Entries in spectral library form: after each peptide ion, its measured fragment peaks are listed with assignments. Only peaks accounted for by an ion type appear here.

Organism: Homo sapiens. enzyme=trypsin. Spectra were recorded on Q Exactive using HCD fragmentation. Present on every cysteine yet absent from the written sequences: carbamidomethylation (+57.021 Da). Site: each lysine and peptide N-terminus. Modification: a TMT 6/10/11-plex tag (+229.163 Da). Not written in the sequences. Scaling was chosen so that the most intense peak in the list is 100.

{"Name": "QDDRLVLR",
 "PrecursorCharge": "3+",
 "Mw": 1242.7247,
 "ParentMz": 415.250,
 "data": [[230.170,100,"intact tag"],[473.256,99,"b(2)"],[386.245,99,"y(6)(2+)"],[175.119,82,"y(1)"],[328.732,66,"y(5)(2+)"],[500.355,45,"y(4)"],[387.272,39,"y(3)"],[358.229,36,"b(1)"],[288.203,28,"y(2)"],[372.695,27,"b(4)(2+)"],[588.283,27,"b(3)"],[478.772,19,"b(6)(2+)"],[158.092,19,"y(1)-NH3"],[484.289,17,"internal-DRLV"],[320.218,17,"y(5)-NH3(2+)"],[271.176,17,"y(2)-NH3"],[727.360,10,"b(4)-NH3"],[377.732,9,"y(6)-NH3(2+)"],[213.160,8,"internal-LV"],[185.165,5,"internal-LV-CO"],[535.308,4,"b(7)(2+)"],[429.239,4,"b(5)(2+)"],[272.135,4,"internal-DR"],[443.760,4,"y(7)(2+)"],[869.486,3,"y(7)-NH3"],[639.433,3,"y(5)-NH3"]]}
Assignment confidence: confident

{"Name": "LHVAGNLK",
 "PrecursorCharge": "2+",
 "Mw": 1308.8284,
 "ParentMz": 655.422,
 "data": [[230.171,100,"intact tag"],[731.464,51,"y(5)"],[480.314,47,"b(2)"],[343.255,46,"b(1)"],[376.276,37,"y(1)"],[579.382,29,"b(3)"],[315.260,29,"a(1)"],[967.590,27,"y(7)"],[660.425,25,"y(4)"],[830.529,22,"y(6)"],[650.419,13,"b(4)"],[821.484,11,"b(6)"],[489.360,11,"y(2)"],[551.388,10,"a(3)"],[209.140,9,"internal-HV-CO"],[452.319,9,"a(2)"],[237.135,4,"internal-HV"],[603.404,4,"y(3)"]]}
Assignment confidence: confident

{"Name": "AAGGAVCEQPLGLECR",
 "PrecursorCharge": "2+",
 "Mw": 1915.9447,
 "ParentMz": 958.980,
 "data": [[230.170,100,"intact tag"],[301.207,71,"b(1)"],[557.324,69,"b(5)"],[1073.524,67,"b(9)"],[844.434,64,"y(7)"],[335.150,60,"y(2)"],[656.393,59,"b(6)"],[1616.750,53,"y(15)"],[273.212,47,"a(1)"],[372.244,46,"b(2)"],[1545.716,44,"y(14)"],[945.465,43,"b(8)"],[486.287,35,"b(4)"],[1261.565,31,"y(10)"],[972.489,28,"y(8)"],[816.424,26,"b(7)"],[529.329,26,"a(5)"],[634.298,26,"y(5)"],[318.123,23,"y(2)-NH3"],[175.119,22,"y(1)"],[429.265,21,"b(3)"],[827.407,21,"y(7)-NH3"],[1360.630,20,"y(11)"],[344.249,18,"a(2)"],[268.166,18,"internal-PLG"],[418.139,15,"internal-CEQ"],[1101.530,15,"y(9)"],[290.081,15,"internal-CE"],[1488.691,15,"y(13)"],[1045.528,14,"a(9)"],[955.465,14,"y(8)-NH3"],[1283.661,13,"b(11)"],[917.472,12,"a(8)"],[628.398,12,"a(6)"],[617.271,12,"y(5)-NH3"],[158.092,11,"y(1)-NH3"],[464.192,11,"y(3)"],[510.293,10,"internal-PLGLE"],[381.249,10,"internal-PLGL"],[1170.576,9,"b(10)"],[747.381,9,"y(6)"],[1431.672,9,"y(12)"],[788.432,9,"a(7)"],[447.165,8,"y(3)-NH3"],[1582.816,8,"b(14)"],[949.972,8,"p-H2O(2+)"],[133.043,5,"imm(C(cam))"],[1340.677,4,"b(12)"]]}
Assignment confidence: confident